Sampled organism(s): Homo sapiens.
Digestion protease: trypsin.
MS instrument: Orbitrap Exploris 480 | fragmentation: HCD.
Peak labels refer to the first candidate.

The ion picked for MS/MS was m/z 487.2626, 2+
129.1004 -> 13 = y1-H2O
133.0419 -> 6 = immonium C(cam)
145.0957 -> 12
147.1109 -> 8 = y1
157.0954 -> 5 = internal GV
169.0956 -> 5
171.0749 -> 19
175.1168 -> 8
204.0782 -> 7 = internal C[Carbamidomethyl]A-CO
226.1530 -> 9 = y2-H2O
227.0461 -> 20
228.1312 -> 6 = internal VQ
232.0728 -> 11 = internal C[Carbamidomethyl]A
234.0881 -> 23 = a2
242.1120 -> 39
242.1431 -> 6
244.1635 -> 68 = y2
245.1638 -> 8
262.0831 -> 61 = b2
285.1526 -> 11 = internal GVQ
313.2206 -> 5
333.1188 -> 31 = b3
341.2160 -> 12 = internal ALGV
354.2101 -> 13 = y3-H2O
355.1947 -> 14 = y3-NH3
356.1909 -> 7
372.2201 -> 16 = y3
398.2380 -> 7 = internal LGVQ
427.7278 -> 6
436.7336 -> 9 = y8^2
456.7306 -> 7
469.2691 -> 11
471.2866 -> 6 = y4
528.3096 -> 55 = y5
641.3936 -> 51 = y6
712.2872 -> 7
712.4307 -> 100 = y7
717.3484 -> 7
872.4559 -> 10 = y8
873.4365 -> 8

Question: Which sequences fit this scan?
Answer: TC[Carbamidomethyl]ALGVQPK
Estimated confidence: 99%

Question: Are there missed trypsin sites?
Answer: No missed cleavages.